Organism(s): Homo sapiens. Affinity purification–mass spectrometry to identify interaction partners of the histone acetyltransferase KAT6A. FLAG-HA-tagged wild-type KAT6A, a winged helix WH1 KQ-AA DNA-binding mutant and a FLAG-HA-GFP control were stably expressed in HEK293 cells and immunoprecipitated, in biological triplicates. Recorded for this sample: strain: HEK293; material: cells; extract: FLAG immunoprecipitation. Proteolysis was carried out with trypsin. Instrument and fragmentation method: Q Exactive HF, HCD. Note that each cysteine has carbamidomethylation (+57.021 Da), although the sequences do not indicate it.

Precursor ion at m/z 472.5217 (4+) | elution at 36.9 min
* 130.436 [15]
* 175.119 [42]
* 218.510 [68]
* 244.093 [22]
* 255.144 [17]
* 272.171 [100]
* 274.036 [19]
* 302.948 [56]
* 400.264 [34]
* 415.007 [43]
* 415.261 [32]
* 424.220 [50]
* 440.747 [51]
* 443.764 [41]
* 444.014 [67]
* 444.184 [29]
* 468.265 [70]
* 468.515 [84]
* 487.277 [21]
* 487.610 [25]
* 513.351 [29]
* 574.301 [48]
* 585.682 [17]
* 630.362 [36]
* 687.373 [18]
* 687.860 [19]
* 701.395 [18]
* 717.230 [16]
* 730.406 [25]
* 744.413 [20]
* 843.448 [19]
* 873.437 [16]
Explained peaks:
175.119: y1
255.144: y2-NH3
272.171: y2
400.264: y3
415.007: y14++++
415.261: y14++++ isotope
443.764: y15++++
444.014: y15++++ isotope
444.184: b4
468.265: precursor-NH3++++
468.515: precursor-NH3++++ isotope
513.351: y4
574.301: b10++
687.860: b12++
744.413: b13++
Hits: {"DDRGPPQRPKLNLKPR": "90%"}
Explained intensity: 58%; Observed mass: 1886.058 Da